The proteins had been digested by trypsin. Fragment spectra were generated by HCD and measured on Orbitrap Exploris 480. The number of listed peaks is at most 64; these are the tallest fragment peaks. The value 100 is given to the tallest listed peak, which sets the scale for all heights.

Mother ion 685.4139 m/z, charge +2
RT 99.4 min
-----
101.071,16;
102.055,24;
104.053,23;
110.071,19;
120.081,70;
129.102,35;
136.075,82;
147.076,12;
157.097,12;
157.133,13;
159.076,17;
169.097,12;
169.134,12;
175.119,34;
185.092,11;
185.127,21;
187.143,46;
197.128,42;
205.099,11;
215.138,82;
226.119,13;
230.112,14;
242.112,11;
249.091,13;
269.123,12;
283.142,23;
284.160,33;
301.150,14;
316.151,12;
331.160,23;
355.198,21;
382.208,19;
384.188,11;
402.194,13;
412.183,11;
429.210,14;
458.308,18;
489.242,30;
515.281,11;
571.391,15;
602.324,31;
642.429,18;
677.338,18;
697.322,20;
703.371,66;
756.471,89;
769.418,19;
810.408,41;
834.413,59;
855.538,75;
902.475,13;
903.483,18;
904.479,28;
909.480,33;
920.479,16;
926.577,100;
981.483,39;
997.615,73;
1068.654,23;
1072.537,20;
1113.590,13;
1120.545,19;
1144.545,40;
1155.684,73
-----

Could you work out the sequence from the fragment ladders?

The precursor has m/z 685.4139 and charge 2+, which gives a neutral mass of 1368.813 Da.

The y series is read from the C-terminus and starts from water plus a proton (19.018):
y1 175.119: +156.101 = R
y 458.308: +283.189 = an open gap
y 571.391: +113.083 = L/I
y 642.429: +71.038 = A
y 756.471: +114.042 = N
y 855.538: +99.067 = V
y 926.577: +71.039 = A
y 997.615: +71.038 = A
y 1068.654: +71.039 = A
y 1155.684: +87.030 = S
Going from the last y ion to the whole peptide (MH+): 214.14 = tentatively L/I + T, order unknown

Series: b; read from: N-terminus; start: a proton (1.007):
b2 215.138: +214.131 = tentatively L/I + T, order unknown
b 515.281: +300.143 = an open gap

These singly charged ions give only part of the sequence: <214.131>SAAAVNAL<283.189>R. Leu and Ile weigh the same, so both are written L.

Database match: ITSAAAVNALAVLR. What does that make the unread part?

Gap 214.131 -> IT (214.132)
Gap 283.189 -> AVL (283.190)
Calculated mass 1368.809 Da; observed 1368.813 Da.

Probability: 99%
Assignments: {"157.133": "int(AL-CO)", "159.076": "int(SA)", "175.119": "y(1)", "185.127": "int(AL)", "187.143": "a(2)", "197.128": "b(2)-H2O", "215.138": "b(2)", "230.112": "int(SAA)", "284.160": "b(3)-H2O", "331.160": "int(TSAA)", "355.198": "b(4)-H2O", "458.308": "y(4)", "515.281": "b(6)", "571.391": "y(5)", "642.429": "y(6)", "756.471": "y(7)", "855.538": "y(8)", "926.577": "y(9)", "997.615": "y(10)", "1068.654": "y(11)", "1155.684": "y(12)"}
Another precursor seems to contribute: KDGQPGNLVYFMTIENAR/3 at m/z 685.01, with b(3) 301.150, b(4) 429.210, y(4) 489.242, y(5) 602.324, b(7) 697.322, y(6) 703.371, b(8) 810.408, y(7) 834.413, b(9) 909.480, y(8) 981.483, b(10) 1072.537, y(9) 1144.545